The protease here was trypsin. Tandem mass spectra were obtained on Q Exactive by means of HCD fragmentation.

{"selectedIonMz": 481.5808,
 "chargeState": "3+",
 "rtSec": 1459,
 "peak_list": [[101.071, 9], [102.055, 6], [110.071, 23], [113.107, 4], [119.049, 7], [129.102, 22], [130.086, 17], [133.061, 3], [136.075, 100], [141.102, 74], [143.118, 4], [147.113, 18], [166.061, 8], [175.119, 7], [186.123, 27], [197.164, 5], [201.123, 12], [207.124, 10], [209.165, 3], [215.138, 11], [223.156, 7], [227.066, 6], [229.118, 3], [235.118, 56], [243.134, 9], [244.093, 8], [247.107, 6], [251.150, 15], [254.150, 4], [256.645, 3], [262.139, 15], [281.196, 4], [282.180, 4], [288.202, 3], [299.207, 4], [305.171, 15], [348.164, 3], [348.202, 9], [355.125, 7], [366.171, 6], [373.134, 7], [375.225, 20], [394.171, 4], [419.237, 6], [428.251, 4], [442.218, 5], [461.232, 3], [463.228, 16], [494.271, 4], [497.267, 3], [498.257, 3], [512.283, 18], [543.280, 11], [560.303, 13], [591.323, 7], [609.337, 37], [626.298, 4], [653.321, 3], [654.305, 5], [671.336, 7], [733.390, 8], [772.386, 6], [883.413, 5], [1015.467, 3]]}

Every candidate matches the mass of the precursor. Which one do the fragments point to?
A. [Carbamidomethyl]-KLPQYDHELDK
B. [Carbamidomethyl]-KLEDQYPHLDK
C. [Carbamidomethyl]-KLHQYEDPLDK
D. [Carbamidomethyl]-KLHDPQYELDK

Option B.

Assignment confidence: highly likely, 85%
Alternative assignments: K[Carbamidomethyl]LEDQYPHLDK [less likely, 5%]
Assignments for the leading candidate:
y(1) +K	147.113
y(2) +D	262.139
y(3) +L	375.225
y(4) +H	512.283
y(4)++	256.645
y(5) +P	609.337
y(5)++	305.171
y(6) +Y	772.386
b(1) +[Carbamidomethyl]-K	186.123
b(2) +L	299.207
b(3) +E	428.251
b(4) +D	543.280
b(5) +Q	671.336
y(1)-H2O	129.102
y(1)-NH3	130.086
y(4)-H2O	494.271
y(5)-H2O	591.323
y(7)-NH3++	442.218
b(2)-H2O	281.196
b(2)-NH3	282.180
b(2)-H2O++	141.102
b(5)-H2O	653.321
b(5)-NH3	654.305
internal LD-CO	201.123
internal PH-CO	207.124
internal LE-CO	215.138
internal HL-CO	223.156
internal LD	229.118
internal PH	235.118
internal LE	243.134
internal DQ	244.093
internal HL	251.150
internal PHL	348.202
internal EDQ-H2O	355.125
internal EDQ	373.134
internal PHLD	463.228
Q immonium	101.071
E immonium	102.055
H immonium	110.071
Y immonium	136.075